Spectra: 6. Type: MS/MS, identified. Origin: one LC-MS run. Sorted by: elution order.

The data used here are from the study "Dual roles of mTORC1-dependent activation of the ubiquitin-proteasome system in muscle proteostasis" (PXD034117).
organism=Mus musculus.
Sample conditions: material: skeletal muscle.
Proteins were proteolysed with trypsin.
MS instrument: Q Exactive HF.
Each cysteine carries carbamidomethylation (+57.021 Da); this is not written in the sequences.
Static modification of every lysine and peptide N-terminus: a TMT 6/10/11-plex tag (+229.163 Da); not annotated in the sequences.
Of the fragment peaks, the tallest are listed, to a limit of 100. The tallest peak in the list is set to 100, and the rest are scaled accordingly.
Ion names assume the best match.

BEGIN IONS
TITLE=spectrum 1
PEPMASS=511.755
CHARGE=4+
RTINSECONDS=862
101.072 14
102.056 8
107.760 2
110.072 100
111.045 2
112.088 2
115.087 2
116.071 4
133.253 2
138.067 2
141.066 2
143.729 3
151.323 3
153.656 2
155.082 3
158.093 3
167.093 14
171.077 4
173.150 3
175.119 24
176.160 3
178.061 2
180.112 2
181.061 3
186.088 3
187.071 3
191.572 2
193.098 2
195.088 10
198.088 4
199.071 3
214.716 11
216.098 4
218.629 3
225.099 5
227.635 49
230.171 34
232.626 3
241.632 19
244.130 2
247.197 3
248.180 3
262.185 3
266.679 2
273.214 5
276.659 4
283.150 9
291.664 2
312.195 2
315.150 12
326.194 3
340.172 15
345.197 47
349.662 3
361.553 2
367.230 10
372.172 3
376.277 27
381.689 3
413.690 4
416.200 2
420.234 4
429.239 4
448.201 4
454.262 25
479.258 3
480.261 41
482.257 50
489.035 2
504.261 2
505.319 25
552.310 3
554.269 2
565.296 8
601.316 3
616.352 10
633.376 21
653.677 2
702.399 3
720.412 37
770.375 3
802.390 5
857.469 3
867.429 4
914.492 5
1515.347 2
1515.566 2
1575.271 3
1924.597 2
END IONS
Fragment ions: 376.277 y1 | 505.319 y2 | 633.376 y3 | 720.412 y4 | 857.469 y5 | 429.239 y5^2 | 914.492 y6 | 345.197 b1 | 482.257 b2 | 241.632 b2^2 | 315.150 b3^2 | 372.172 b4^2 | 616.352 y3-NH3 | 702.399 y4-H2O | 420.234 y5-H2O^2 | 232.626 b2-H2O^2 | 565.296 b3-CH4SO | 413.690 b5-H2O^2 | 454.262 a2 | 158.093 int(QG-CO) | 167.093 int(GH-CO) | 186.088 int(QG) | 195.088 int(GH) | 198.088 int(NT-H2O) | 216.098 int(NT) | 225.099 int(HS) | 101.072 imm Q | 102.056 imm E | 110.072 imm H | 230.171 whole tag
Best hit: DHM(ox)NTSAQGHSQEK - 99%

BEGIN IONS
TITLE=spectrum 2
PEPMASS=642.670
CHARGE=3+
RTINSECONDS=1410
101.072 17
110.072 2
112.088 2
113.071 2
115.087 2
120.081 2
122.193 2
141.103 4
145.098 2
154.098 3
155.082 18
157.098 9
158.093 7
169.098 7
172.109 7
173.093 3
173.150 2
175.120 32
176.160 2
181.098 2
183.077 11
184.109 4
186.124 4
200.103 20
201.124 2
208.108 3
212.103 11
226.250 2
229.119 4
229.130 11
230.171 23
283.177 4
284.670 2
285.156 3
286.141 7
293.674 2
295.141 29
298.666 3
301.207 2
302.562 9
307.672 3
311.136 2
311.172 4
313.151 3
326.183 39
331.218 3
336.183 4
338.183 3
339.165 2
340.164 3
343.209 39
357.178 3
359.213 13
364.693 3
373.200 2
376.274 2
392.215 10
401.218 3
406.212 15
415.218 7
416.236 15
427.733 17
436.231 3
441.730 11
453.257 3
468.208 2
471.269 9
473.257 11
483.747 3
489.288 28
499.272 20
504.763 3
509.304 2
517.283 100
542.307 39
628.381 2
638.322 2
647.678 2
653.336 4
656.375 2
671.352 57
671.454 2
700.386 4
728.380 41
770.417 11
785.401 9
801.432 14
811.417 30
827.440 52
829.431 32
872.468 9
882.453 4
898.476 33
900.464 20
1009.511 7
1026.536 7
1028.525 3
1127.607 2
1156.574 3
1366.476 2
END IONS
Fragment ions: 175.120 y1 | 343.209 y3 | 172.109 y3^2 | 471.269 y4 | 542.307 y5 | 770.417 y7 | 827.440 y8 | 898.476 y9 | 1026.536 y10 | 359.213 b1 | 416.236 b2 | 517.283 b3 | 671.352 b5 | 728.380 b6 | 829.431 b7 | 900.464 b8 | 1028.525 b9 | 1156.574 b11 | 158.093 y1-NH3 | 229.130 y2-NH3 | 326.183 y3-NH3 | 453.257 y4-H2O | 1009.511 y10-NH3 | 504.763 y10-H2O^2 | 499.272 b3-H2O | 811.417 b7-H2O | 882.453 b8-H2O | 331.218 a1 | 489.288 a3 | 700.386 a6 | 801.432 a7 | 872.468 a8 | 141.103 int(PA-CO) | 145.098 int(TA-CO) | 155.082 int(PG) | 157.098 int(GV) | 169.098 int(PA) | 173.093 int(TA) | 200.103 int(AQ) | 201.124 int(VE-CO) | 212.103 int(PGG) | 229.119 int(VE) | 286.141 int(GVE) | 313.151 int(GTPG) | 357.178 int(AGVE) | 101.072 imm Q | 112.088 imm R-NH3 | 230.171 whole tag
Best hit: EGTPGGTAQAGVEAQPAR - 99%

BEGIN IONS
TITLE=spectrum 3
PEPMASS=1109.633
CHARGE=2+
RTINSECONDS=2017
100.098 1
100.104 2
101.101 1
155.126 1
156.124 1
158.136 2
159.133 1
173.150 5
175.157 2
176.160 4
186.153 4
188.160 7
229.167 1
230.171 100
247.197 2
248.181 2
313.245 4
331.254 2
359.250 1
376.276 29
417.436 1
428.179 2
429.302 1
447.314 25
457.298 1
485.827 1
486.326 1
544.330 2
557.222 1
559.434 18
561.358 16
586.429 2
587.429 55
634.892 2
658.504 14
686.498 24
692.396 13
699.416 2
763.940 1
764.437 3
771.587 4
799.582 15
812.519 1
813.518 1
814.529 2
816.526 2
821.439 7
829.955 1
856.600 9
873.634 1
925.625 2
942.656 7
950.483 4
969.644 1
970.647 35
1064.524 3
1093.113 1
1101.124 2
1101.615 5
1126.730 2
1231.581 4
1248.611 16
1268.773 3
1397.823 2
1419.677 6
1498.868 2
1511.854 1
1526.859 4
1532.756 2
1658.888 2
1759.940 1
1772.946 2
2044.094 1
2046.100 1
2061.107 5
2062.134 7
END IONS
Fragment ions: 376.276 y1 | 447.314 y2 | 561.358 y3 | 692.396 y4 | 821.439 y5 | 950.483 y6 | 1064.524 y7 | 1248.611 y9 | 1419.677 y11 | 1532.756 y12 | 587.429 b1 | 686.498 b2 | 799.582 b3 | 856.600 b4 | 970.647 b5 | 1268.773 b8 | 634.892 b8^2 | 1397.823 b9 | 699.416 b9^2 | 1526.859 b10 | 763.940 b10^2 | 359.250 y1-NH3 | 429.302 y2-H2O | 544.330 y3-NH3 | 1231.581 y9-NH3 | 559.434 a1 | 658.504 a2 | 771.587 a3 | 942.656 a5 | 1498.868 a10 | 1101.124 parent-NH3^2 | 428.179 int(PSNE) | 557.222 int(PSNEE) | 230.171 whole tag
Best hit: KVLGNPSNEEMNAK - 99%

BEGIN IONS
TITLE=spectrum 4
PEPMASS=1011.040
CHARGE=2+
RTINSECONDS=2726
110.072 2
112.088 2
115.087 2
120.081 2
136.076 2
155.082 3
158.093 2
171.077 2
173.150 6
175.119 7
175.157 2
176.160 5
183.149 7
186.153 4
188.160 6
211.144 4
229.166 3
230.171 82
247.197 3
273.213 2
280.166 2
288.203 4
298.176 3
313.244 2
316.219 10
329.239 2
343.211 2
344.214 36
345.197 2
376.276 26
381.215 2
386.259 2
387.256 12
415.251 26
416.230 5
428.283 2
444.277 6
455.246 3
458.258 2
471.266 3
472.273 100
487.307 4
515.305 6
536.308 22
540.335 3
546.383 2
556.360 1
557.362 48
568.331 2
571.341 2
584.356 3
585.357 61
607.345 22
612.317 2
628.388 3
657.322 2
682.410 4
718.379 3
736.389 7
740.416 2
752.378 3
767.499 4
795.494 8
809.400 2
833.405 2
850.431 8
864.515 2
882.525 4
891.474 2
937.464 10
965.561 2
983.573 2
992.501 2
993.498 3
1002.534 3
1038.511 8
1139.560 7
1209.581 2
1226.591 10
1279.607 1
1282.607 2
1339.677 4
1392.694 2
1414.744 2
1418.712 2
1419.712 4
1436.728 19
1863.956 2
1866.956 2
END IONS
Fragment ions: 376.276 y1 | 536.308 y2 | 607.345 y3 | 736.389 y4 | 850.431 y5 | 937.464 y6 | 1038.511 y7 | 1139.560 y8 | 1226.591 y9 | 1339.677 y10 | 1436.728 y11 | 344.214 b1 | 415.251 b2 | 472.273 b3 | 585.357 b4 | 682.410 b5 | 795.494 b6 | 882.525 b7 | 983.573 b8 | 1414.744 b12 | 718.379 y4-H2O | 833.405 y5-NH3 | 1418.712 y11-H2O | 1419.712 y11-NH3 | 455.246 b3-NH3 | 568.331 b4-NH3 | 864.515 b7-H2O | 965.561 b8-H2O | 316.219 a1 | 387.256 a2 | 444.277 a3 | 557.362 a4 | 767.499 a6 | 1002.534 parent-NH3^2 | 183.149 int(LP-CO) | 211.144 int(LP) | 280.166 int(PLS-H2O) | 298.176 int(PLS) | 230.171 whole tag
Best hit: NAGLPLSTTSNEACK - 99%

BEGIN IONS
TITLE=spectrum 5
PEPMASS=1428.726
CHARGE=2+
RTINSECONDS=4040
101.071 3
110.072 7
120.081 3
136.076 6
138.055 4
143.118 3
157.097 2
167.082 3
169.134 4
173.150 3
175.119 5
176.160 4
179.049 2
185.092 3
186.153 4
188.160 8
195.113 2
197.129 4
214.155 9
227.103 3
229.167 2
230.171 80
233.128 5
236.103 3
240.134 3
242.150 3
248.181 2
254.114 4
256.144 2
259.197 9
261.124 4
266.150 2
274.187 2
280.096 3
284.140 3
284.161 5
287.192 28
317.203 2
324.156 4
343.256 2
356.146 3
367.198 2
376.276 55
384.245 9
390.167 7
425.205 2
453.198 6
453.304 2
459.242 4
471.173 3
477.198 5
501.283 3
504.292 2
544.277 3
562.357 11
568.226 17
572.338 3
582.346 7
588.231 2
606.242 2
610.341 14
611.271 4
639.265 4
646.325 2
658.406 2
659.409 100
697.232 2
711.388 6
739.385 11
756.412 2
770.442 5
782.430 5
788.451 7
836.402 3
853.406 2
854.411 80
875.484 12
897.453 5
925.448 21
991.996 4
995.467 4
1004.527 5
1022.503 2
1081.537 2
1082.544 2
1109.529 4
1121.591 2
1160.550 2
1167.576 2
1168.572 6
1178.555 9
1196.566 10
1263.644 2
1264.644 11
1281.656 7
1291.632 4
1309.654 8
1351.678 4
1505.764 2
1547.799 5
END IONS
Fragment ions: 376.276 y1 | 562.357 y2 | 659.409 y3 | 788.451 y4 | 875.484 y5 | 1004.527 y6 | 1264.644 y8 | 1351.678 y9 | 1547.799 y11 | 287.192 b1 | 384.245 b2 | 610.341 b4 | 739.385 b5 | 854.411 b6 | 925.448 b7 | 1022.503 b8 | 1109.529 b9 | 1196.566 b10 | 1309.654 b11 | 1505.764 b13 | 770.442 y4-H2O | 836.402 b6-H2O | 1178.555 b10-H2O | 1291.632 b11-H2O | 259.197 a1 | 453.304 a3 | 582.346 a4 | 711.388 a5 | 897.453 a7 | 1081.537 a9 | 1168.572 a10 | 1281.656 a11 | 157.097 int(PS-CO) | 167.082 int(PS-H2O) | 169.134 int(PV-CO) | 185.092 int(PS) | 195.113 int(PP) | 197.129 int(PV) | 227.103 int(PE) | 233.128 int(PY-CO) | 256.144 int(PW-CO) | 261.124 int(PY) | 266.150 int(PVS-H2O) | 284.140 int(PW) | 284.161 int(PVS) | 324.156 int(PPE) | 356.146 int(PEE) | 390.167 int(PYE) | 453.198 int(PPEE) | 471.173 int(PEED) | 477.198 int(SPYE) | 544.277 int(PVSPY) | 568.226 int(PPEED) | 606.242 int(PYESE) | 639.265 int(PPEEDA) | 136.076 imm Y | 230.171 whole tag | 1082.544 a9 iso1
Best hit: GPPEEDAPSSLPVSPYESEPWK - 99%

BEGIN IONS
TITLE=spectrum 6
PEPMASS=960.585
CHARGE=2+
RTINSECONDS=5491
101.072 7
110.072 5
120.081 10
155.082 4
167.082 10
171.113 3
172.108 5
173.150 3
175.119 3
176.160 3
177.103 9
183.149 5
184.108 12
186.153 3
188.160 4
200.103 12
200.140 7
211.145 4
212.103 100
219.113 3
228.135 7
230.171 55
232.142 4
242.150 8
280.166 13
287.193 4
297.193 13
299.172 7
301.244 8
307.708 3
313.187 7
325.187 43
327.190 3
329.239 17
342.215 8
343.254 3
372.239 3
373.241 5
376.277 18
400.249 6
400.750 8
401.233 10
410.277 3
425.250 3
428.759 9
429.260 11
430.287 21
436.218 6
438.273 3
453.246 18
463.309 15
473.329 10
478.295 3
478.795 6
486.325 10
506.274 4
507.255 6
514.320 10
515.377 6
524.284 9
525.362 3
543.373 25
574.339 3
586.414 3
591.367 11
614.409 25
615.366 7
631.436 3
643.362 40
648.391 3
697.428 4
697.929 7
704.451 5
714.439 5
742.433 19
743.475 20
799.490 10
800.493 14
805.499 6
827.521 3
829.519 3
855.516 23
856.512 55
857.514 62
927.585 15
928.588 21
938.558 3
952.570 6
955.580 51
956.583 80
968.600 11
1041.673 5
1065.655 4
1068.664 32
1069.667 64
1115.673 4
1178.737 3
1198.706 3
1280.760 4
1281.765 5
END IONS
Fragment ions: 376.277 y1 | 463.309 y2 | 591.367 y3 | 704.451 y4 | 805.499 y5 | 952.570 y6 | 1065.655 y7 | 1178.737 y8 | 287.193 b1 | 401.233 b2 | 514.320 b3 | 643.362 b4 | 742.433 b5 | 855.516 b6 | 968.600 b7 | 1115.673 b8 | 574.339 y3-NH3 | 1198.706 b9-H2O | 373.241 a2 | 486.325 a3 | 615.366 a4 | 714.439 a5 | 827.521 a6 | 101.072 imm Q | 120.081 imm F | 230.171 whole tag
Best hit: GNLEVLLFTIQSK - 99%